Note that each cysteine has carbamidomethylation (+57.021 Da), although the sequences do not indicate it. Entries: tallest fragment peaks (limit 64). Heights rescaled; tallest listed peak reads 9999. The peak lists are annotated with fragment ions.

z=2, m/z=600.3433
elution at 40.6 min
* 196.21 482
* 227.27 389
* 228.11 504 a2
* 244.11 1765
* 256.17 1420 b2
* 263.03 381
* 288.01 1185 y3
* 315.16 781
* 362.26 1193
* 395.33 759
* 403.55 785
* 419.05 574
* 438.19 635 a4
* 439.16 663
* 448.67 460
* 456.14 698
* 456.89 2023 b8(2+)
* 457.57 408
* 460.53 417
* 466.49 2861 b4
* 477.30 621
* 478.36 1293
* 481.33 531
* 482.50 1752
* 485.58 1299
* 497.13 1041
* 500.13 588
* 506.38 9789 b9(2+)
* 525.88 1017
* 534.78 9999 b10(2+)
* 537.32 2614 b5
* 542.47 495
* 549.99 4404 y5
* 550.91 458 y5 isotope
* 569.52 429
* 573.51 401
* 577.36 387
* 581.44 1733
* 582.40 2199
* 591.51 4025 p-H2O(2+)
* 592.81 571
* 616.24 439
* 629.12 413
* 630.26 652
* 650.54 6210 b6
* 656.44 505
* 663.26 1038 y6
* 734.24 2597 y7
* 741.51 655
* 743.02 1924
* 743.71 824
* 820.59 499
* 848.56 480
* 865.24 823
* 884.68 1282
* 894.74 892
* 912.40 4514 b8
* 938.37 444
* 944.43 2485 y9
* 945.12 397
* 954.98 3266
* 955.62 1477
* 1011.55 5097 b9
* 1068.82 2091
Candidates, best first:
* RVPLALDM(+15.99)VGL (prob. 99%)
Chemical formula: C53H94N14O15S
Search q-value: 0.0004
Organism: Acetobacterium wieringae
Measured neutral mass: 1198.672 Da
Cleavage: one end was not made by the enzyme
Order not fixed by the main ion series: R1-V2, P3-L4, D7-M8

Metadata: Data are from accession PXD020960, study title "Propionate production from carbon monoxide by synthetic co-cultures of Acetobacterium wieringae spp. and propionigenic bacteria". Organisms in this study: Acetobacterium wieringae and Anaerotignum neopropionicum DSM 3847. Recorded for this sample: strain: Acetobacterium wieringae strain JM + Anaerotignum neopropionicum DSM 3847; material: cell pellet; treatment: carbon monoxide with 20 mM acetate; medium: basal medium with 1 mM formate, 0.1 g/L yeast extract, 20 mM acetate, CO/N2/CO2 (50:30:20) headspace; time: day 15; extract: SDS lysate, in-gel trypsin digest; fraction: gel slice 3. The enzyme used for digestion was trypsin. Mass spectrometer LTQ Orbitrap, fragmentation CID. MS2 resolution: low (0.5 m/z tolerance).